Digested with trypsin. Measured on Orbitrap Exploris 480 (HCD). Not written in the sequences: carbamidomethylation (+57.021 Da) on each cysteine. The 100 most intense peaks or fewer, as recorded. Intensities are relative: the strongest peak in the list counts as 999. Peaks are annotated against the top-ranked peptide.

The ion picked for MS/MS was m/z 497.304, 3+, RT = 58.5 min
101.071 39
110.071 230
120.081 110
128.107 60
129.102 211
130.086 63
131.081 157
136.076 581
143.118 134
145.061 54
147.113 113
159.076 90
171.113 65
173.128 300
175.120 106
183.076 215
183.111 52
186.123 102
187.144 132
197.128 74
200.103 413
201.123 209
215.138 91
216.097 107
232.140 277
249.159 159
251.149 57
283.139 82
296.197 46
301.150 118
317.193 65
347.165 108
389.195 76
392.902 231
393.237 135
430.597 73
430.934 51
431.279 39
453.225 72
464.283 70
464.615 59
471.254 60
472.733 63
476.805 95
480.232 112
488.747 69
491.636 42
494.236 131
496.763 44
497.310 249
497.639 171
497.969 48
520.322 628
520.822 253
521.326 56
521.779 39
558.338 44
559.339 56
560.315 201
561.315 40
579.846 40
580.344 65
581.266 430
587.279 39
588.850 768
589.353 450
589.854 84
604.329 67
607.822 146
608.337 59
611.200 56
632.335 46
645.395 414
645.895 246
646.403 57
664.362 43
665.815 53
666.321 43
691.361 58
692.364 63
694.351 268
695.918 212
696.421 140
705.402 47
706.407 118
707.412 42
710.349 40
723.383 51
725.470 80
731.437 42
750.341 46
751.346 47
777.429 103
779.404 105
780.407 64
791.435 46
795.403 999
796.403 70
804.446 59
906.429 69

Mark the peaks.
- 110.071: H immonium
- 173.128: a2
- 175.120: y1
- 183.111: b2-H2O
- 201.123: b2
- 232.140: y2
- 296.197: b3-H2O
- 392.902: y11^3+
- 393.237: y11^3+ isotope
- 430.597: y12^3+
- 430.934: y12^3+ isotope
- 464.283: y13^3+
- 464.615: y13^3+ isotope
- 476.805: y9^2+
- 520.322: y10^2+
- 520.822: y10^2+ isotope
- 521.326: y10^2+ 2nd isotope
- 579.846: y11-H2O^2+
- 580.344: y11-NH3^2+
- 588.850: y11^2+
- 589.353: y11^2+ isotope
- 589.854: y11^2+ 2nd isotope
- 645.395: y12^2+
- 645.895: y12^2+ isotope
- 695.918: y13^2+
- 696.421: y13^2+ isotope
- 725.470: y7

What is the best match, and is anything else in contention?
VTIHSARPGLIIGR (99%)